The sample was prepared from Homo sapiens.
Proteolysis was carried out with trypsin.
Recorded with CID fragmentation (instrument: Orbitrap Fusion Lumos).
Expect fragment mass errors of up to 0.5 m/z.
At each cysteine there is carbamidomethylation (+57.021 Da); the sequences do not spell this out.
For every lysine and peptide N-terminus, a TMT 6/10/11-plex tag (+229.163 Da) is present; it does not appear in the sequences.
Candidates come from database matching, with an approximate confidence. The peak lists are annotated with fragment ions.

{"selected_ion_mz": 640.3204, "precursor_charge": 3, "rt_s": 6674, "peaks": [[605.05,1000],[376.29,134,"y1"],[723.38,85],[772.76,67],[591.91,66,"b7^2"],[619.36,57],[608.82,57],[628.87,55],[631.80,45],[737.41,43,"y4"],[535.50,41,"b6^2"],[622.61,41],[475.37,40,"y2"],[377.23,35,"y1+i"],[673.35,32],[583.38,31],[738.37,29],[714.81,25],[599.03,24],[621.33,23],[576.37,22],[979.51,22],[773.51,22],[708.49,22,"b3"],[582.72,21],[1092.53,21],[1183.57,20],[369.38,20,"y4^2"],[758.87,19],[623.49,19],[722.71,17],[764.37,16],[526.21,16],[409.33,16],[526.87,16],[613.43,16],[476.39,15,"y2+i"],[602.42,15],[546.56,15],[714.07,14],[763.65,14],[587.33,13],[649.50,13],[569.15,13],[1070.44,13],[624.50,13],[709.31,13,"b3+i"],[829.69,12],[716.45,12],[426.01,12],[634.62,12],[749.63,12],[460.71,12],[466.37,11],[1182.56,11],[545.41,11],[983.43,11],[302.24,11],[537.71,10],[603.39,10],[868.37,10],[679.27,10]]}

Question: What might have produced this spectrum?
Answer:
- WEYCNSLDM[+15.9949]VK: 99%